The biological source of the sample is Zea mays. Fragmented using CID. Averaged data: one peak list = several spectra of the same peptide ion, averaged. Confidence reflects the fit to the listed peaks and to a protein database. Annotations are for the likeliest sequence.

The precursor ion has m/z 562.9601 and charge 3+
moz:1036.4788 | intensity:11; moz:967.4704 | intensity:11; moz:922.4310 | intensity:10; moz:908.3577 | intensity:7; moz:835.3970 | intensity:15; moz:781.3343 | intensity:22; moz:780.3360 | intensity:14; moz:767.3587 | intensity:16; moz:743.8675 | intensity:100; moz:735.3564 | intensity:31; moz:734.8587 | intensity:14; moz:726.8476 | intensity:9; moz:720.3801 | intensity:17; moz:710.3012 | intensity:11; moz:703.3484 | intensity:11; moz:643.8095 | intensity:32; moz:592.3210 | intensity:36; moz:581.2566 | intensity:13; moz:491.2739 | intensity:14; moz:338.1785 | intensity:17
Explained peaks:
491.2739	y5
592.3210	y6
720.3801	y7
835.3970	y8
922.4310	y9
1036.4788	y10
643.8095	y12++
743.8675	y14++
967.4704	b9
703.3484	y7-NH3
734.8587	y14-H2O++
735.3564	y14-NH3++
338.1785	internal SIH
First choice: SISIHLNSDQTSAVSK
Confidence in the match: 99%
Modified residues: none
Formula: C70H119N21O27